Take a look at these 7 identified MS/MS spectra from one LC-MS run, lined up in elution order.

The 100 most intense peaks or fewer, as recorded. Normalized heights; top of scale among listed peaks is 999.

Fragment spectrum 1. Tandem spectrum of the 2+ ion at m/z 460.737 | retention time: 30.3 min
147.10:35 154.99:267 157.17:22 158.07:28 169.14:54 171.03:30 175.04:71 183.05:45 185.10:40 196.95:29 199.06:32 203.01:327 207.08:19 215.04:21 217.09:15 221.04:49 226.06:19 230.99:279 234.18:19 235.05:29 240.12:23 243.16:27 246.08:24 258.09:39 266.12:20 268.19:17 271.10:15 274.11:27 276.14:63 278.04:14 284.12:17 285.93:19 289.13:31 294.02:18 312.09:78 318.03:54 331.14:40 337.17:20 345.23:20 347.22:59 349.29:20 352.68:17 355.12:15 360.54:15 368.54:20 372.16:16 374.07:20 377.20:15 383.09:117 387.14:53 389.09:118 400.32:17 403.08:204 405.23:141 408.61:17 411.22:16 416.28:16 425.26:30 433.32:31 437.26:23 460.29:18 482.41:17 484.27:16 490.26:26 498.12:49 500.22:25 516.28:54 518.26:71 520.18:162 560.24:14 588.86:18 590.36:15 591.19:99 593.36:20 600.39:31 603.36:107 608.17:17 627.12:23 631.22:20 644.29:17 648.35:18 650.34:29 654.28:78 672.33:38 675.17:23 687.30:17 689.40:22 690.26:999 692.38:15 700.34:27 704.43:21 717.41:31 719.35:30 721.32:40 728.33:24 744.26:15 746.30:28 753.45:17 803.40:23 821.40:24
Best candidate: VMSSLNNR - firm
Monoisotopic mass: 919.4546 Da; Cleavages seen: 7 of 7
Peaks accounted for: y6 690.26 | a2 203.01 | b2 230.99 | y3 403.08 | b4 405.23 | y5 603.36 | b5 518.26 | y1 175.04 | y4 516.28 | b3 318.03 | b4-H2O 387.14 | y6-H2O 672.33 | y2 289.13 | y1-NH3 158.07 | b7 746.30 | b5-H2O 500.22 | b7-H2O 728.33 | y7 821.40 | y7-H2O 803.40

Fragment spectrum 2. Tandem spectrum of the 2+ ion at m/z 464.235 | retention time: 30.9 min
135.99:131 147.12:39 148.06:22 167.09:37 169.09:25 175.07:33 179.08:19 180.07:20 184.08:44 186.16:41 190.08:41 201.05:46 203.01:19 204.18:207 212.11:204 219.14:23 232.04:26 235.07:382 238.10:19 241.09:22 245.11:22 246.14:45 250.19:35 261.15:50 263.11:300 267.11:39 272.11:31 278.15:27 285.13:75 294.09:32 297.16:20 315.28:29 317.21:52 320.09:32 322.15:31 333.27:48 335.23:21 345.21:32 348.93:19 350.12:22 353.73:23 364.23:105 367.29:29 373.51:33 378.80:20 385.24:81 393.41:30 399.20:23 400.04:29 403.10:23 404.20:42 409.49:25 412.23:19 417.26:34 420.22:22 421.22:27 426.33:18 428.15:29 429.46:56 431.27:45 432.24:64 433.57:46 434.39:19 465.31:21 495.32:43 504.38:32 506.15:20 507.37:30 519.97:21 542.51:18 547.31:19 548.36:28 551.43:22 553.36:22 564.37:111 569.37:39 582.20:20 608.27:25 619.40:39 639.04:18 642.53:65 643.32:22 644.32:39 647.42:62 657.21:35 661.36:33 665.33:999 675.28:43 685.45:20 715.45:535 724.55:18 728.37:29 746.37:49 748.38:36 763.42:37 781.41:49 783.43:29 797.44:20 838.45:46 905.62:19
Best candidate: YVTGTC[Carbamidomethyl]VK - firm
Monoisotopic mass: 926.4532 Da; Cleavages seen: 4 of 7
Peaks accounted for: y6 665.33 | a2 235.07 | b2 263.11 | y5 564.37 | b3 364.23 | b7 781.41 | y7-H2O 746.37 | y1 147.12 | b7-H2O 763.42 | y4 507.37 | b4 421.22 | b2-H2O 245.11

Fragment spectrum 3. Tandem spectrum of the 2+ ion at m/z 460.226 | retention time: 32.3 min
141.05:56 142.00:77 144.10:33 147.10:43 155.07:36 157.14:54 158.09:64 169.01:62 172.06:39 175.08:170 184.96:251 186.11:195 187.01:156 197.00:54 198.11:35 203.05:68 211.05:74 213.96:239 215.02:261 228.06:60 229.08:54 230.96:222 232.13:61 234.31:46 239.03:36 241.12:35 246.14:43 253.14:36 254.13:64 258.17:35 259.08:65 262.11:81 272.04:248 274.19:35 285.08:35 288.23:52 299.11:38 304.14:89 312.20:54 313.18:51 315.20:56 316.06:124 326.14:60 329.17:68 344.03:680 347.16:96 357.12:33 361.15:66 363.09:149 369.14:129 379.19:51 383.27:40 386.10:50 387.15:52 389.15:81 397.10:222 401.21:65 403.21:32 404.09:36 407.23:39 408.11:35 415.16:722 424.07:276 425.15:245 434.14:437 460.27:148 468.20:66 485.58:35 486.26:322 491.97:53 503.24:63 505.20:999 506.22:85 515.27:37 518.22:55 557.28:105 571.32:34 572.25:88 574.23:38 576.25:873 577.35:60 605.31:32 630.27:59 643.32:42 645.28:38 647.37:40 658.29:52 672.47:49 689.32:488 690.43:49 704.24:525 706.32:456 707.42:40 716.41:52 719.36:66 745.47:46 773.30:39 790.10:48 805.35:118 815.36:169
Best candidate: DDLAAATDK - firm
Monoisotopic mass: 918.4294 Da; Cleavages seen: 7 of 8
Peaks accounted for: y5 505.20 | y6 576.25 | b4 415.16 | b3 344.03 | y7 689.32 | y4 434.14 | b5 486.26 | b2 230.96 | b4-H2O 397.10 | y3 363.09 | a3 316.06 | b6 557.28 | y5+i 506.22 | y2 262.11 | a2 203.05 | b5-H2O 468.20 | y6+i 577.35 | b3-H2O 326.14 | b7 658.29 | y7+i 690.43 | y1 147.10 | b8 773.30

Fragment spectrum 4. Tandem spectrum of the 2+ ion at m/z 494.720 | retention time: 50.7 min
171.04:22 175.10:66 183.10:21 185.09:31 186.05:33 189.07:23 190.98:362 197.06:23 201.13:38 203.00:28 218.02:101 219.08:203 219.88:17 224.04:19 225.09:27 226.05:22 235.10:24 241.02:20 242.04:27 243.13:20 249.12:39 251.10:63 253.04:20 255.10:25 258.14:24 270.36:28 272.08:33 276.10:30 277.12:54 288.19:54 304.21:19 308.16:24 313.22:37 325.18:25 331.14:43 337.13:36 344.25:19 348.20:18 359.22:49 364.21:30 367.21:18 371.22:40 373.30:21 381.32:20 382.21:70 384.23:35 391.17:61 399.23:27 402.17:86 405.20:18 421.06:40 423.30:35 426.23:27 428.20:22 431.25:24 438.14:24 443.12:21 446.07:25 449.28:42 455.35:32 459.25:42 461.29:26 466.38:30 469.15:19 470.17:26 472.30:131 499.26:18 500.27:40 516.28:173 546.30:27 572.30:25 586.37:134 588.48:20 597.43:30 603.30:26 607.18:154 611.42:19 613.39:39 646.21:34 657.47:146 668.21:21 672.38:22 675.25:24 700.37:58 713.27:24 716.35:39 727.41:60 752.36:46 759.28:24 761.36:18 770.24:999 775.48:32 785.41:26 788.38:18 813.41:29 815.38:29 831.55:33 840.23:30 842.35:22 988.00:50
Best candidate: AFYDSEEK - firm
Monoisotopic mass: 987.4185 Da; Cleavages seen: 5 of 7
Peaks accounted for: y6 770.24 | a2 190.98 | b2 219.08 | y5 607.18 | b3 382.21 | y6-H2O 752.36 | b2-H2O 201.13 | y2 276.10 | b3-H2O 364.21 | y2-H2O 258.14 | b6 713.27 | b7 842.35 | y3 405.20

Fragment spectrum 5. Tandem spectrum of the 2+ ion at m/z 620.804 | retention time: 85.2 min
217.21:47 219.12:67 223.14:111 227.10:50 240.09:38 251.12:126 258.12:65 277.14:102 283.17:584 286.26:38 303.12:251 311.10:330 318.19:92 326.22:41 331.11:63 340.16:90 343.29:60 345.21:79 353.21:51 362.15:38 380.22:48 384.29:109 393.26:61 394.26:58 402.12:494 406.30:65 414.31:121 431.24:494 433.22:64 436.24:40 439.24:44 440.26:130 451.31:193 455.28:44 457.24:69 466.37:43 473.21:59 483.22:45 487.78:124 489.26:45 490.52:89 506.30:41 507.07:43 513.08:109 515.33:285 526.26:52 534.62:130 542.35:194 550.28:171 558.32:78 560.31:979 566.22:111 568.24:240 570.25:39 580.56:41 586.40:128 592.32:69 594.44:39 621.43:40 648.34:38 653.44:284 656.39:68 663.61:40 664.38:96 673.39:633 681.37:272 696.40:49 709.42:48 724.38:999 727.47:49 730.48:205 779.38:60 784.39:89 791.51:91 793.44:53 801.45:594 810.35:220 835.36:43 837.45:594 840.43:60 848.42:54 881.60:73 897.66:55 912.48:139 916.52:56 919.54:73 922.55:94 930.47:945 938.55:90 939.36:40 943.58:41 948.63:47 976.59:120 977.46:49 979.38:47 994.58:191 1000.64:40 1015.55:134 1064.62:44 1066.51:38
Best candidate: YFEQLEQQR - firm
Monoisotopic mass: 1239.5884 Da; Cleavages seen: 7 of 8
Peaks accounted for: y4 560.31 | y7 930.47 | y5 673.39 | y6 801.45 | a2 283.17 | y3 431.24 | b2 311.10 | b5 681.37 | y2 303.12 | b4 568.24 | b6 810.35 | b4-H2O 550.28 | y7-H2O 912.48 | b3 440.26 | y3-NH3 414.31 | b5-NH3 664.38 | b7 938.55 | y6-NH3 784.39 | y5-NH3 656.39 | b6-NH3 793.44 | b7+i 939.36 | b8 1066.51 | y2-NH3 286.26

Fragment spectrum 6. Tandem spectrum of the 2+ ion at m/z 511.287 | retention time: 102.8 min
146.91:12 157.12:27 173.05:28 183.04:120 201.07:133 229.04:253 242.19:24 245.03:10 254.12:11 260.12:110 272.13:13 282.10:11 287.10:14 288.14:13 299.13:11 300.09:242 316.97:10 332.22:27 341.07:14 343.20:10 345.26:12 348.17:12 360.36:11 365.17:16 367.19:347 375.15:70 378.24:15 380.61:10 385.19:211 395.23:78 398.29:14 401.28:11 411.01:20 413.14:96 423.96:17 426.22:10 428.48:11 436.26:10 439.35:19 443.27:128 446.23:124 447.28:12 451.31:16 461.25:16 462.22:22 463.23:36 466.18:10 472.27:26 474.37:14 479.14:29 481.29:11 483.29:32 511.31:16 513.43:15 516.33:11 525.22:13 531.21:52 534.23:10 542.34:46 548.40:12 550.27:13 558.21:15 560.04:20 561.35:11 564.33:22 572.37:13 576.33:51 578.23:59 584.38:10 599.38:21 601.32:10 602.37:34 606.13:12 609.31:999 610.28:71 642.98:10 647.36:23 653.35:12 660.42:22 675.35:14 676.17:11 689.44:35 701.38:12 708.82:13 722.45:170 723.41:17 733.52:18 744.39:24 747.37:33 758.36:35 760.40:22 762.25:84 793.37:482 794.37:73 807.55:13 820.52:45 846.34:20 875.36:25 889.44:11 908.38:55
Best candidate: LDAIYADIK - firm
Monoisotopic mass: 1020.5492 Da; Cleavages seen: 8 of 8
Peaks accounted for: y5 609.31 | y7 793.37 | b2 229.04 | b3 300.09 | a4 385.19 | y6 722.45 | a2 201.07 | y4 446.23 | y2 260.12 | b4 413.14 | b7 762.25 | b4-H2O 395.23 | y7+i 794.37 | y5+i 610.28 | y3 375.15 | y8 908.38 | b5 576.33 | b8 875.36 | b7-H2O 744.39 | y2-H2O 242.19 | b6 647.36 | y6+i 723.41 | y4+i 447.28

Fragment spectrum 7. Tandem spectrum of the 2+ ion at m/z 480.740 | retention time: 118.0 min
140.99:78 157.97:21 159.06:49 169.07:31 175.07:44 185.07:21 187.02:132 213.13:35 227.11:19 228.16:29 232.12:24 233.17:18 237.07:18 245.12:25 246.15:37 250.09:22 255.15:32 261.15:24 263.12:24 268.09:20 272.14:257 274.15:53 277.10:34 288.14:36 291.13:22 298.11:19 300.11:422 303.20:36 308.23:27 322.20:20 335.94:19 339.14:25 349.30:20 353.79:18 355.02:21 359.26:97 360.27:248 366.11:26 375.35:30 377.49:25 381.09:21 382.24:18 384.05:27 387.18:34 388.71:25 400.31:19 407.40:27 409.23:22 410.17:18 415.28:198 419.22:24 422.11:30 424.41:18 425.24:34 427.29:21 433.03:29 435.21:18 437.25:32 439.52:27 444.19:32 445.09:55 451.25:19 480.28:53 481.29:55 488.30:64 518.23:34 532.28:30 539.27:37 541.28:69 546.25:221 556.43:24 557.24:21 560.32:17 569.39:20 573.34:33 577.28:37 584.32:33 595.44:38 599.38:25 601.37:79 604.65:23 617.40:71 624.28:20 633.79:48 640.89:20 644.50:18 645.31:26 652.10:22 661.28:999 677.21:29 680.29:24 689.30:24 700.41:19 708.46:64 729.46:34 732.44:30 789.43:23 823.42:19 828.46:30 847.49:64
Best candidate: LWDWGAGR - firm
Monoisotopic mass: 959.4613 Da; Cleavages seen: 7 of 7
Peaks accounted for: y6 661.28 | b2 300.11 | a2 272.14 | y4 360.27 | y5 546.25 | b3 415.28 | b4 601.37 | y7 847.49 | imm(W) 159.06 | y1 175.07 | y3 303.20 | b6 729.46 | a3 387.18 | y2 232.12

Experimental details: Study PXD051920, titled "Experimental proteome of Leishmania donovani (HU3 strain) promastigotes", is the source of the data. The sample is from Leishmania donovani. The sample: strain: HU3; material: promastigote cells; time: mid-logarithmic growth phase; medium: RPMI with 10% fetal bovine serum and hemin. Protein cleavage by trypsin. Tandem mass spectra were obtained on LTQ Orbitrap Velos. Fragment masses are of low resolution, good to about 0.5 m/z.